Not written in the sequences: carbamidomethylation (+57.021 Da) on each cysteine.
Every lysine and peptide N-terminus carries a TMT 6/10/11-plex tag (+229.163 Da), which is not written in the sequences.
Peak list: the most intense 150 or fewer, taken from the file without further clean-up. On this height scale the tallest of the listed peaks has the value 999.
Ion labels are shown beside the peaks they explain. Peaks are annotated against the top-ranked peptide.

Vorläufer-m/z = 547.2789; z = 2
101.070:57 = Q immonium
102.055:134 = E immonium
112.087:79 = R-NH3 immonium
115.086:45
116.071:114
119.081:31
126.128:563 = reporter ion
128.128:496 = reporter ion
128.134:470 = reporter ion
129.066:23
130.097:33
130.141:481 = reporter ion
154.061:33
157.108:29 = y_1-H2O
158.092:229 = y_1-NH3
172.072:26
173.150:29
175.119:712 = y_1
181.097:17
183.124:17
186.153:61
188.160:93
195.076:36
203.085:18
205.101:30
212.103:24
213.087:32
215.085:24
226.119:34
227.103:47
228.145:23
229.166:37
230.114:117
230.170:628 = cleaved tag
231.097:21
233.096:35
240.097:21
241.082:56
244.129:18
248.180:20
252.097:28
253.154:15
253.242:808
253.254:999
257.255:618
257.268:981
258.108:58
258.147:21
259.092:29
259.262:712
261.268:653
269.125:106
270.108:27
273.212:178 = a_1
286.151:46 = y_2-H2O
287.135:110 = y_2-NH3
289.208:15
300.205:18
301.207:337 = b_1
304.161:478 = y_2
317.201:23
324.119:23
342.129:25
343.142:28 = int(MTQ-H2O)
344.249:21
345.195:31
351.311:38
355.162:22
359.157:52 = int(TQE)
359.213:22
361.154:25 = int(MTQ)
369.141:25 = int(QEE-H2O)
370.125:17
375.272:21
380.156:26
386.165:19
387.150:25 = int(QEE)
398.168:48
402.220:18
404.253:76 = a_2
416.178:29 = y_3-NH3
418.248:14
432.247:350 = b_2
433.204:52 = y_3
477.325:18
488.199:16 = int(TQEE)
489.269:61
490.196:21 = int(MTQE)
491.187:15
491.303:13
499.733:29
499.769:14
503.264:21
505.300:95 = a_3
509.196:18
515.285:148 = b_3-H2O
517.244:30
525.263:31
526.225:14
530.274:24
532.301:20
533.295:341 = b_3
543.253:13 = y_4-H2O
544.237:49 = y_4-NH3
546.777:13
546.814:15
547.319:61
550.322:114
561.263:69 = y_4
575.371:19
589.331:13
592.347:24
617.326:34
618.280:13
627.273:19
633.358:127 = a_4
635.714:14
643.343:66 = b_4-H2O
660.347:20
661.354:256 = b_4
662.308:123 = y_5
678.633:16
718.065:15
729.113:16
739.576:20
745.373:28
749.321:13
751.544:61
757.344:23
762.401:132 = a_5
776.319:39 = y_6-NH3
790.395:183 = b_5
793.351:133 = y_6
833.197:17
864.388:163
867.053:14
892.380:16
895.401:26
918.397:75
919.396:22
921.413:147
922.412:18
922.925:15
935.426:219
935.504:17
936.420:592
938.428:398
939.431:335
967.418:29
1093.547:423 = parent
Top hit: AMTQEER 99%
Modifications: only the fixed ones; Elemental formula: C41[13C]4H77N12[15N]O16S; Calculated monoisotopic mass: 1092.5436 Da; Mass error: -0.4 ppm; Share of listed intensity explained: 45%; Bond coverage: 6 of 6; Source protein: RNA helicase (MGAL_10B028600, A0A8B6HFM6); Position in protein: 348-354; Neutral mass: 1092.543 Da

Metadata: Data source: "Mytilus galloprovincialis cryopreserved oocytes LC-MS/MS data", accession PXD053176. The material is from Mytilus galloprovincialis. Sample details: material: oocytes; multiplexed conditions: seawater control, DMSO 1.5 M, ethylene glycol 1.5 M, each cryoprotectant with flash freezing or monitored slow freezing; fraction: 1. The peptides come from proteins digested with trypsin. Acquisition was done on LTQ Orbitrap Elite.